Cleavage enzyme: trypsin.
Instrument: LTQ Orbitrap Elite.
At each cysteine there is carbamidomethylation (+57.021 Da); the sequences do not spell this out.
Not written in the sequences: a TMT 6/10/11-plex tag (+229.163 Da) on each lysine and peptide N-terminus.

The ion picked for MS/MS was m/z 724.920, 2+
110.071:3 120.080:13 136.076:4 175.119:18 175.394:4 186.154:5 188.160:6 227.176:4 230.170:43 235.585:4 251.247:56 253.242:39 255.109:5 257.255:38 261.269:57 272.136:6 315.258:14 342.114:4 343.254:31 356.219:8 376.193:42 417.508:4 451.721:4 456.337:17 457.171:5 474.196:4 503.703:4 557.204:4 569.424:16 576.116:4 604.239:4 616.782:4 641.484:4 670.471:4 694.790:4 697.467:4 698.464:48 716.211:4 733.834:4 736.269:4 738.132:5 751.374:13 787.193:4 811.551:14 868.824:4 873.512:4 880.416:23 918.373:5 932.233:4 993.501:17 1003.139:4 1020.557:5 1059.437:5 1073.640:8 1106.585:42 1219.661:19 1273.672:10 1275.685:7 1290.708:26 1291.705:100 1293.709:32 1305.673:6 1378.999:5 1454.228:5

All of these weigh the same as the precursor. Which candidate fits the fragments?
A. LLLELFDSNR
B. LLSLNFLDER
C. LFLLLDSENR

A, i.e. LLLELFDSNR. Matched ions (b and y): 12 for A, 5 for B and 3 for C.

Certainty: secure
Peak identities:
| m/z | ion |
|---|---|
| 120.080 | F immonium |
| 175.119 | y1 |
| 230.170 | intact tag |
| 272.136 | y2-NH3 |
| 315.258 | a1 |
| 343.254 | b1 |
| 356.219 | internal-LLE |
| 376.193 | y3 |
| 456.337 | b2 |
| 474.196 | y4-NH3 |
| 569.424 | b3 |
| 670.471 | a4 |
| 698.464 | b4 |
| 751.374 | y6 |
| 811.551 | b5 |
| 880.416 | y7 |
| 993.501 | y8 |
| 1073.640 | b7 |
| 1106.585 | y9 |